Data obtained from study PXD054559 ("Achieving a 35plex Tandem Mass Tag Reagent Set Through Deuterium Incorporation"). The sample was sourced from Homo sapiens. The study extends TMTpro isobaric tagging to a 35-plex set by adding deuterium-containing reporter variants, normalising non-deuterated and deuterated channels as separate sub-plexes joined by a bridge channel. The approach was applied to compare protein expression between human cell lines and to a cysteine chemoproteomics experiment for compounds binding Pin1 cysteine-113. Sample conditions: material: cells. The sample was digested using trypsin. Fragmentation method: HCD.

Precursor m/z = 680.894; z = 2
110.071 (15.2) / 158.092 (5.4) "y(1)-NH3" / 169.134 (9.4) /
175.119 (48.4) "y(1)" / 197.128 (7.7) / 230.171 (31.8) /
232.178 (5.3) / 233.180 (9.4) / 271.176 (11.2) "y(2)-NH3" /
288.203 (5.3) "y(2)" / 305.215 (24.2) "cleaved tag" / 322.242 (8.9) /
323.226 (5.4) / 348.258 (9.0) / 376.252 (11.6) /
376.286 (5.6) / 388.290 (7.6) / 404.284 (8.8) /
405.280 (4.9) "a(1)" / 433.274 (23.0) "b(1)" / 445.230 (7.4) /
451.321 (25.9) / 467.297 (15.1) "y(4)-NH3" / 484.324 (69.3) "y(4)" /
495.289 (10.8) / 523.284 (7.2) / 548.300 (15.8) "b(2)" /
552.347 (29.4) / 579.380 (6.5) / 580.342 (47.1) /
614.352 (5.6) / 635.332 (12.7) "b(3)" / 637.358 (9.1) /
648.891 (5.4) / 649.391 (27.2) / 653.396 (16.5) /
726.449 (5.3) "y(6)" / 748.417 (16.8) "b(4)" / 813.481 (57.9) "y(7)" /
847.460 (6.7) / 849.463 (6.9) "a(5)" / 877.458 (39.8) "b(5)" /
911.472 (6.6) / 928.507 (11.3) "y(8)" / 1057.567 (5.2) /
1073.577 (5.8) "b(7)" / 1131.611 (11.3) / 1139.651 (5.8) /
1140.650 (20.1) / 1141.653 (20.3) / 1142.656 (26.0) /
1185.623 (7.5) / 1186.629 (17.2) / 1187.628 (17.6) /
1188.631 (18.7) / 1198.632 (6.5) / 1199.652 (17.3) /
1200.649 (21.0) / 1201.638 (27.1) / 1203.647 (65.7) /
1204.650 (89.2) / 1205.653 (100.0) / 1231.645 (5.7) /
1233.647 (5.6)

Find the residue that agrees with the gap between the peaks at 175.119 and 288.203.
Observed 113.084, residue mass 113.084, matched to leucine or isoleucine (L/I).

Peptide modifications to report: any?
Affirmative: a TMTpro tag on the N-terminus.

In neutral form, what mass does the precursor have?
1359.773 Da, calculated as (m/z − 1.00728) × 2.

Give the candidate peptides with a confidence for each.
(tmtpro)-QDSLEPVLR
Confidence: 0.99
Alternative assignments: n/a